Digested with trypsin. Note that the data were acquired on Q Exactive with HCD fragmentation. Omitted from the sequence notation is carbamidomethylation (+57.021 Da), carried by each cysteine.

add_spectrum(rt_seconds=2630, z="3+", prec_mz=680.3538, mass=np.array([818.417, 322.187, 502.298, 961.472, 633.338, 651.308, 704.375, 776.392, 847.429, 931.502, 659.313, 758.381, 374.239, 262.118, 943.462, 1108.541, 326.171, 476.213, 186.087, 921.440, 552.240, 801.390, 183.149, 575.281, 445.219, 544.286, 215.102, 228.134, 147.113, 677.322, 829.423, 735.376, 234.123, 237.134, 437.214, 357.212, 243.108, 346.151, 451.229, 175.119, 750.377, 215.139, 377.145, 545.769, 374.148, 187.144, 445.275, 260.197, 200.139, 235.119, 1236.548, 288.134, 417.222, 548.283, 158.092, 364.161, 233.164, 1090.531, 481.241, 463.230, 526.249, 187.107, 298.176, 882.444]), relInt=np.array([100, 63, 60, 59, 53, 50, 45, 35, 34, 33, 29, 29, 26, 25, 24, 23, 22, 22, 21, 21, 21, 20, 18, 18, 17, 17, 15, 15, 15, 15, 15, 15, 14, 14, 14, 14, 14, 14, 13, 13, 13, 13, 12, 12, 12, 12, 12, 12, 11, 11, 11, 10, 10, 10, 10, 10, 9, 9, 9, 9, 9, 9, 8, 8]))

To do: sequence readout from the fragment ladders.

With m/z 680.3538 and charge 3+, the precursor has a neutral mass of 2038.040 Da.

y ladder as read from the C-terminus, with water plus a proton (19.018) as the base:
y1 147.113: +128.095 = K
y2 260.197: +113.084 = L/I
y3 374.239: +114.042 = N
y4 445.275: +71.036 = A
y5 502.298: +57.023 = G
y6 633.338: +131.040 = M
y7 704.375: +71.037 = A
y8 818.417: +114.042 = N
y9 931.502: +113.085 = L/I
Intact peptide (MH+) less the final y ion: 1107.54 = a gap (residues unknown)

b ions read from the N-terminal end; the starting point is a proton (1.007):
b? 364.161: +363.154 = a gap (residues unknown)
b? 463.230: +99.069 = V
b? 677.322: +214.092 = a gap that may be D + V (this step gives no order)
b? 776.392: +99.070 = V
b? 847.429: +71.037 = A
b? 961.472: +114.043 = N
b? 1108.541: +147.069 = F

Partial sequence: <gap 363.154>V<gap 214.092>VANFLNAMGANLK. Any L could be I.

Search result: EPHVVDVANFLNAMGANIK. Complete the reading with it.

EPH accounts for the 363.154 gap (calc. 363.154).
VD accounts for the 214.092 gap (calc. 214.095).
Its calculated mass is 2038.031 Da, and the precursor gives 2038.040.

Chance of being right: 99%
Peak identities: {"147.113": "y1", "260.197": "y2", "374.239": "y3", "445.275": "y4", "502.298": "y5", "633.338": "y6", "704.375": "y7", "818.417": "y8", "931.502": "y9", "364.161": "b3", "463.230": "b4", "677.322": "b6", "776.392": "b7", "847.429": "b8", "961.472": "b9", "481.241": "b9²⁺", "1108.541": "b10", "357.212": "y3-NH3", "801.390": "y8-NH3", "346.151": "b3-H2O", "445.219": "b4-H2O", "544.286": "b5-H2O", "659.313": "b6-H2O", "758.381": "b7-H2O", "829.423": "b8-H2O", "943.462": "b9-H2O", "1090.531": "b10-H2O", "545.769": "b10-H2O²⁺", "158.092": "AN-CO internal", "186.087": "AN internal", "187.107": "VD-CO internal", "200.139": "LN-CO internal", "215.102": "VD internal", "228.134": "LN internal", "234.123": "NF-CO internal", "235.119": "PH internal", "237.134": "HV internal", "243.108": "GAN internal", "262.118": "NF internal", "374.148": "NAMG internal", "451.229": "HVVD internal", "548.283": "PHVVD internal"}